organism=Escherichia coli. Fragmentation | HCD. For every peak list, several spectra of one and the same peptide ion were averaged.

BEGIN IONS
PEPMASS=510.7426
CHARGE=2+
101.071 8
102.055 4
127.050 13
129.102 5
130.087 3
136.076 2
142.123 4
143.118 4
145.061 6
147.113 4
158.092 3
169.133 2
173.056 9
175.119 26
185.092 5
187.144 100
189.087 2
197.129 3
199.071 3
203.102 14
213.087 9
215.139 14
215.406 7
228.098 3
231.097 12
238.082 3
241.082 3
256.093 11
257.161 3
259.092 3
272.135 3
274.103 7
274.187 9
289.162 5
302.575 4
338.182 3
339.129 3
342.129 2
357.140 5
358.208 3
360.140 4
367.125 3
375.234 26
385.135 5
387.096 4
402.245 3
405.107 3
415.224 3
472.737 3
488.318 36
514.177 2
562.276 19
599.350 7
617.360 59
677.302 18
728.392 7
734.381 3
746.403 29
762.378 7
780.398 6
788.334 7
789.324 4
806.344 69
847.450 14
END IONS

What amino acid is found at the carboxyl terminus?
Arginine (R).

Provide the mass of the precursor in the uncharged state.
1019.471 Da, i.e. (m/z − 1.00728) × 2.

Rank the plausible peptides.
{"TIEDC(cam)INR": 0.99}

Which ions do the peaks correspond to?
175.119 (y1) | 289.162 (y2) | 402.245 (y3) | 562.276 (y4) | 677.302 (y5) | 806.344 (y6) | 215.139 (b2) | 158.092 (y1-NH3) | 272.135 (y2-NH3) | 788.334 (y6-H2O) | 789.324 (y6-NH3) | 197.129 (b2-H2O) | 187.144 (a2) | 387.096 (int. EDC(cam)-H2O) | 405.107 (int. EDC(cam)) | 102.055 (imm. E)